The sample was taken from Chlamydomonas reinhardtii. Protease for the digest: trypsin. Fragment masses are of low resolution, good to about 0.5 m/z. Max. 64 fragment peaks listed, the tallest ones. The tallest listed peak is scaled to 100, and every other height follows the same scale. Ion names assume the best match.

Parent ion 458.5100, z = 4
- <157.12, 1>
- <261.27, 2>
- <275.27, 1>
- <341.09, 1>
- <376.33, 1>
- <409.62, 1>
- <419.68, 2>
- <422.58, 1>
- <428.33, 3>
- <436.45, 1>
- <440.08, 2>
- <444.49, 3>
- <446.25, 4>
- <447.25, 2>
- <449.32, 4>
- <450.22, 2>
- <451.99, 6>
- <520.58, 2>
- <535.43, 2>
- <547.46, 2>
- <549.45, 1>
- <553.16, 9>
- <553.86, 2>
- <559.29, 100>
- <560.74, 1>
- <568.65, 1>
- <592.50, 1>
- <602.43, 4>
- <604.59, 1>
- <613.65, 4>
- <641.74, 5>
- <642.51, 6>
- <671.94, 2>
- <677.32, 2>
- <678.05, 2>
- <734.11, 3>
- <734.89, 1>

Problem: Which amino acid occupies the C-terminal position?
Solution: Lysine, written K.

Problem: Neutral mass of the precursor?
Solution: In daltons, 1830.011, from (m/z − 1.00728) × 4.

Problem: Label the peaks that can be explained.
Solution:
y16+++ 559.29
y16-H2O+++ 553.16
y12++ 641.74
y11++ 613.65
y14++ 734.11
y15+++ 535.43

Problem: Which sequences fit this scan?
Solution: GVAHIAGGEQHTLALTKK
Conf.: 99%

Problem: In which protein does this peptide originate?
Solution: RCC1-like domain-containing protein (CHLRE_12g498450v5, A8JGJ7), residues 384 to 401.

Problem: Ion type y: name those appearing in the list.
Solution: y11, y12, y14, y15 and y16.

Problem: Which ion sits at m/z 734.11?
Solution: At m/z 734.11: y14++, corresponding to the last 14 residues (IAGGEQHTLALTKK), charge 2+.

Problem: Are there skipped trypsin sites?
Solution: 1, C-terminal to K17.